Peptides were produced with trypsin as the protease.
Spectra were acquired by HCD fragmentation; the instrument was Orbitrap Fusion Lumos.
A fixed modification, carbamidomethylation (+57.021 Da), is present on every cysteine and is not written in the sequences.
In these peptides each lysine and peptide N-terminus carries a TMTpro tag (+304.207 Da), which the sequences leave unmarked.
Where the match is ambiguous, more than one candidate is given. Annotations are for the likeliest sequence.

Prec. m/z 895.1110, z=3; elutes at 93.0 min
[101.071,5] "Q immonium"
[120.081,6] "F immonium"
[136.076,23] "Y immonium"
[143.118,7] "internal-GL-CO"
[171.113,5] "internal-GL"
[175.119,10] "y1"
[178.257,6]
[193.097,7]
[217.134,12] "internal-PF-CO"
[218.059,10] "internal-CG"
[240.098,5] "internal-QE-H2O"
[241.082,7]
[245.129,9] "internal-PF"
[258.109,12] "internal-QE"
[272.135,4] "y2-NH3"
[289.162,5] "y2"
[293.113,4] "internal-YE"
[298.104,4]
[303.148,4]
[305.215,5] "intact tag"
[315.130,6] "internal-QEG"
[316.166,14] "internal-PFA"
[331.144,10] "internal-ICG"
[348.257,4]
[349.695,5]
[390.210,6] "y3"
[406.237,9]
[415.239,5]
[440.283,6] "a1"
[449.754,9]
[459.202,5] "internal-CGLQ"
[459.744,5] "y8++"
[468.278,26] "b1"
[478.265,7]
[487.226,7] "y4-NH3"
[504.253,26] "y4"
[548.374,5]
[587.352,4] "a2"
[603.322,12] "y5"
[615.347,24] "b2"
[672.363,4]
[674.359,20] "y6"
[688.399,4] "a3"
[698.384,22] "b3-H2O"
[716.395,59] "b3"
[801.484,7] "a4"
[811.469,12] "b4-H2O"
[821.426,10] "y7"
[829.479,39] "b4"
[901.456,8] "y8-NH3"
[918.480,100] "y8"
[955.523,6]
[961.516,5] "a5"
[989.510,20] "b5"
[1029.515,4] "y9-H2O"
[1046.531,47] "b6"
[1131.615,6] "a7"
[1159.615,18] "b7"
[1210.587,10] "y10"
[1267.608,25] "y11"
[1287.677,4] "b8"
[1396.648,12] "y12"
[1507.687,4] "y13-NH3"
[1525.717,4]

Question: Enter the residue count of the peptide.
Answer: Its length is 20 residues.

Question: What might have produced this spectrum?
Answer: YFTICGLQEGYEPFAVNTNR, confident

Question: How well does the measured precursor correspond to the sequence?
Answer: The error is +1.4 ppm relative to the theoretical m/z of 895.1097.

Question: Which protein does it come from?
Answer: Ryanodine receptor 2 (Ryr2, E9Q401), residues 1226 to 1245.

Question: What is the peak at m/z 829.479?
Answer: m/z: 829.479 | Ion: b4 | Description: the first 4 residues (YFTI), charge 1+

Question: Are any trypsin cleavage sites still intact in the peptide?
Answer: Zero.